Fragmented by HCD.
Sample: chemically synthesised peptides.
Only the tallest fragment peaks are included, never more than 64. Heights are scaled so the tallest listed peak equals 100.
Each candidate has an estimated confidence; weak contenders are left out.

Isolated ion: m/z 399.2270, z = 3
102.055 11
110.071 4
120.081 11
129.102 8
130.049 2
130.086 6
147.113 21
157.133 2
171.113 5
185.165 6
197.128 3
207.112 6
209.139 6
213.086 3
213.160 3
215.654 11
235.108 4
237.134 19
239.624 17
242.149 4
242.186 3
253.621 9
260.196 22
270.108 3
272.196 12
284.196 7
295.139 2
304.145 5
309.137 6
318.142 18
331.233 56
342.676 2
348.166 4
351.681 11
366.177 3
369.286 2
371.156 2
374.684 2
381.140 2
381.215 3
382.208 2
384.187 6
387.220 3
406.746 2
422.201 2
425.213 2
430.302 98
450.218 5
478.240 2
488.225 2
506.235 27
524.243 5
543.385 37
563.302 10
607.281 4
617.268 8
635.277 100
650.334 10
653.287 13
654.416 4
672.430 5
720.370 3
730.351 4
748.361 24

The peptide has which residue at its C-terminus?
Lysine, written K.

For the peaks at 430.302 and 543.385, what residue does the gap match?
The gap amounts to 113.083; the matching residue is leucine or isoleucine (L/I) at residue mass 113.084.

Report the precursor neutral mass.
That works out to 1194.659 Da: (m/z − 1.00728) × 3.

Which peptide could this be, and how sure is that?
1. HVETGEIVALK 0.99

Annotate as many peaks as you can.
147.113 [y1 +K] | 260.196 [y2 +L] | 331.233 [y3 +A] | 430.302 [y4 +V] | 215.654 [y4^2] | 543.385 [y5 +I] | 272.196 [y5^2] | 672.430 [y6 +E] | 237.134 [b2 +HV] | 366.177 [b3 +E] | 524.243 [b5 +TG] | 653.287 [b6 +E] | 129.102 [y1-H2O] | 130.086 [y1-NH3] | 242.186 [y2-H2O] | 654.416 [y6-H2O] | 406.746 [y8-H2O^2] | 348.166 [b3-H2O] | 506.235 [b5-H2O] | 253.621 [b5-H2O^2] | 635.277 [b6-H2O] | 318.142 [b6-H2O^2] | 748.361 [b7-H2O] | 374.684 [b7-H2O^2] | 209.139 [a2] | 171.113 [int(VA)] | 185.165 [int(IV-CO)] | 213.160 [int(IV)] | 284.196 [int(IVA)] | 102.055 [immonium E] | 110.071 [immonium H]

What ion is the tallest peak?
The ion at m/z 635.277 is b6-H2O, corresponding to the first 6 residues (HVETGE), charge 1+ after loss of water.